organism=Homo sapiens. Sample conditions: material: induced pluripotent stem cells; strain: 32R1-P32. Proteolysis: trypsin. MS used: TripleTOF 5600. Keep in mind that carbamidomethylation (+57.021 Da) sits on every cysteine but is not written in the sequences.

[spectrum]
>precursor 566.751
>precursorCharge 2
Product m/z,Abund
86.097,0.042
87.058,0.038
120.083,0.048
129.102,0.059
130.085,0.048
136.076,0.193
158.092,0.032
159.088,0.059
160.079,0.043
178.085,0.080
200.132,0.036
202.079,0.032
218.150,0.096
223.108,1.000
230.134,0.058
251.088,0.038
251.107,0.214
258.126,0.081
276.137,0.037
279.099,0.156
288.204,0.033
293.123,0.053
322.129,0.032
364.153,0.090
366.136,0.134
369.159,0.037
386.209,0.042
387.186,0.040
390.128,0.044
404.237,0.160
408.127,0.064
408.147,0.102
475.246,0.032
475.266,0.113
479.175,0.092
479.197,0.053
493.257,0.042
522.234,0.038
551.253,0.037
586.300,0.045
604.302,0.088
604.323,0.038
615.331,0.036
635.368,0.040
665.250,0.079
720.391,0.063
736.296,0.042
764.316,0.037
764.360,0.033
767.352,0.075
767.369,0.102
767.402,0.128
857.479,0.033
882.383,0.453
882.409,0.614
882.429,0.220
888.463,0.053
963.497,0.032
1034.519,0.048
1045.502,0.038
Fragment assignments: y2 +AK = 218.15 | y3 +W = 404.24 | y4 +A = 475.27 | y5 +E = 604.30 | y6 +Y = 767.37 | y7 +D = 882.41 | b2 +SY = 251.11 | b3 +D = 366.14 | y1-H2O = 129.10 | y1-NH3 = 130.09 | y5-H2O = 586.30 | a2 = 223.11 | internal AW = 258.13 | internal YD = 279.10 | internal YEA = 364.15 | imm(Y) = 136.08
Peptide call: SYDYEAWAK
Assignment confidence: 99%
PTMs: none; Explained intensity: 54%; Bonds covered: 6 of 8; Taxon: Homo sapiens; Observed mass: 1131.487 Da